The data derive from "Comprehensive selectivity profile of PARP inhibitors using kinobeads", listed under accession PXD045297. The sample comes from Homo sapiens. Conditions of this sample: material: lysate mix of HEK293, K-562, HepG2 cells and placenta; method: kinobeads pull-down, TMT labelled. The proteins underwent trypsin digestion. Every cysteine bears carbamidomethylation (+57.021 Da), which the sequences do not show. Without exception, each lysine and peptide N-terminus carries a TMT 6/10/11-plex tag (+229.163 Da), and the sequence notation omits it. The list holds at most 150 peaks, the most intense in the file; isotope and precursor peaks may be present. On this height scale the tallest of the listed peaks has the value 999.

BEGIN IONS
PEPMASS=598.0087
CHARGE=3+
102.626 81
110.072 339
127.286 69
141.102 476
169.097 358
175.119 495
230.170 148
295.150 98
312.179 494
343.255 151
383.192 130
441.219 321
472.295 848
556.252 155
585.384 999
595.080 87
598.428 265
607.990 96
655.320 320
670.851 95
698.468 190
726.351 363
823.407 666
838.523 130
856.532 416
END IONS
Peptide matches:
1) LEIITGLPAVDEHR (99%)
Molecular formula: C77[13C]4H135N20[15N]O24
Calculated mass: 1791.0093 Da
Mass error: -2.8 ppm
Explained intensity: 91%
Backbone bonds with an ion: 12 of 13
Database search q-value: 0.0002
Taxon: Homo sapiens
Neutral mass: 1791.004 Da
Stretches of unproven order: T5-G6
Labelled peaks:
imm(H) 110.07
internal PA-CO 141.10
internal PA 169.10
y_1 175.12
intact tag 230.17
y_2-NH3 295.15
y_2 312.18
b_1 343.26
internal PAVD 383.19
y_3 441.22
b_2 472.30
y_4 556.25
b_3 585.38
y_5 655.32
b_4 698.47
y_6 726.35
y_7 823.41
b_6-H2O 838.52
b_6 856.53